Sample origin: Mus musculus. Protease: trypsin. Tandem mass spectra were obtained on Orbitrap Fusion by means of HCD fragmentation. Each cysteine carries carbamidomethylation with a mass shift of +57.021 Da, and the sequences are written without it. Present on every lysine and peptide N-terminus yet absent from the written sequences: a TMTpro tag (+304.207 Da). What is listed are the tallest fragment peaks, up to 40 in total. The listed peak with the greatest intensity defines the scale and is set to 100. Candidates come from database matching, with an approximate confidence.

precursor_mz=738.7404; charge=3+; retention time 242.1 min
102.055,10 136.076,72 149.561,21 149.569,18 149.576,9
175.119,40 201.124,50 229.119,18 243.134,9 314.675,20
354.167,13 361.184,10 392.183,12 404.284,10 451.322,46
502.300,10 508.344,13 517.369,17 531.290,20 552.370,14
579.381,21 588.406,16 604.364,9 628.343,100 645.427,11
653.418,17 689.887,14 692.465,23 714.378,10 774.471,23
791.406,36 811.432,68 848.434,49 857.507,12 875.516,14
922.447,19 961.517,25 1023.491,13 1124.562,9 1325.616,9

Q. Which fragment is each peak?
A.
  102.055 imm E
  175.119 y1
  404.284 b1
  502.300 y4
  517.369 b2
  588.406 b3
  645.427 b4
  714.378 y6
  774.471 b5
  811.432 y7
  857.507 b6-H2O
  875.516 b6

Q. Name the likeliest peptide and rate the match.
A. VLAGETLSVNDPPDVLDR (prob. 99%)
Probably co-isolated: DLAEDLYDGQVLQK [z=3] - y1 451.322, y2 579.381, b3 604.364, y3 692.465, b5 848.434, b6 961.517